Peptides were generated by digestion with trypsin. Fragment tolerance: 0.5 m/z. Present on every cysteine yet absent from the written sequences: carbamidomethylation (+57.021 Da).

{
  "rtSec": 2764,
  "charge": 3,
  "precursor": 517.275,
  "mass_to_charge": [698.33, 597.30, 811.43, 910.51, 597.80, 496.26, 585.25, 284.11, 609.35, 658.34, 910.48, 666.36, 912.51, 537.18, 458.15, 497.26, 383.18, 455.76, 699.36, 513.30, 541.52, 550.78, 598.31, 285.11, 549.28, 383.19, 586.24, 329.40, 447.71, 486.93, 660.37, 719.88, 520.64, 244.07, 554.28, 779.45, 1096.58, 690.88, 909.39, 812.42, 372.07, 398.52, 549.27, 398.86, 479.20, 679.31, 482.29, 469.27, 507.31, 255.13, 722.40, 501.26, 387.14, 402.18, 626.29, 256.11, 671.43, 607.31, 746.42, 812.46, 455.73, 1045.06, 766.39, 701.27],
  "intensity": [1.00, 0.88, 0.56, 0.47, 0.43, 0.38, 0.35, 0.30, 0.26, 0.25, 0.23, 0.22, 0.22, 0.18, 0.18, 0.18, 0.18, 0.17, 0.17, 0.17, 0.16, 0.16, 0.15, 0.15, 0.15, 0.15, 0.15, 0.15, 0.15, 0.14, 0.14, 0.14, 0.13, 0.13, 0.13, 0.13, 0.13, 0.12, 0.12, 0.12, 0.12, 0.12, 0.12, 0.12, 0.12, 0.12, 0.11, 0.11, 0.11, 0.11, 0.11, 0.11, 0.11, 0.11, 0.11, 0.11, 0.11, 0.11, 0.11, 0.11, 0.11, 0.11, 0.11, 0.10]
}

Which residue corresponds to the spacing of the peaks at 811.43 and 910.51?
Subtraction gives 99.08, which matches the residue mass of valine (V) (99.07).

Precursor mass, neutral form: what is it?
Evaluating 3 × (m/z − 1.00728) gives 1548.803 Da.

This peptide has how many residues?
14 residues long.

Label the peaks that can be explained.
y5 585.25; y6 698.33; y7 811.43; y8 910.51; y8^2 455.76; y9 1096.58; y9^2 549.28; y10^2 597.30; b3 244.07; y5 iso1 586.24; y6 iso1 699.36; y7 iso1 812.42

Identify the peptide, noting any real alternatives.
DAGIPWVILGHSER, probability 99%

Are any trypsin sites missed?
It has none.

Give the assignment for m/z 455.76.
m/z: 455.76 | Ion: y8^2 | Description: the last 8 residues (VILGHSER), charge 2+